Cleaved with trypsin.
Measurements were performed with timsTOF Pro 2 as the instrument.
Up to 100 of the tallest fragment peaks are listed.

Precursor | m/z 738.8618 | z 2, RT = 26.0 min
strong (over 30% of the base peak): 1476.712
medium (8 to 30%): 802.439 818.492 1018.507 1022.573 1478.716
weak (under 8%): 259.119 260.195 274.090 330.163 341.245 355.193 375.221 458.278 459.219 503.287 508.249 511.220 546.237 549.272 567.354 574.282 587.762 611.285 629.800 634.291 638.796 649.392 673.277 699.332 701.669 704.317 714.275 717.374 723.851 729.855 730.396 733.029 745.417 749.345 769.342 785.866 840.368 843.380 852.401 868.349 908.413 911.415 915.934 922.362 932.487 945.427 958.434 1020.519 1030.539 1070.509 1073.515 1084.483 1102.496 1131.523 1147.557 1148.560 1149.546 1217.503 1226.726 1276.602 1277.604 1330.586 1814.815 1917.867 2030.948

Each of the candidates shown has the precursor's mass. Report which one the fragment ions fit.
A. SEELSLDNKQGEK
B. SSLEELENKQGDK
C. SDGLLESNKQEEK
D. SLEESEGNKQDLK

Candidate D, SLEESEGNKQDLK. Matched b and y ions per candidate: 3 for A, 2 for B, 1 for C and 14 for D.

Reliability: 99%
Peak assignments:
- 260.195: y2+
- 375.221: y3+
- 503.287: y4+
- 745.417: y6+
- 802.439: y7+
- 1018.507: y9+
- 1147.557: y10+
- 574.282: y10++
- 1276.602: y11+
- 638.796: y11++
- 330.163: b3+
- 546.237: b5+
- 1102.496: b10+
- 1217.503: b11+
- 1330.586: b12+
- 629.800: y11-H2O++
- 1084.483: b10-H2O+
- 729.855: p-H2O++
- 1476.712: p+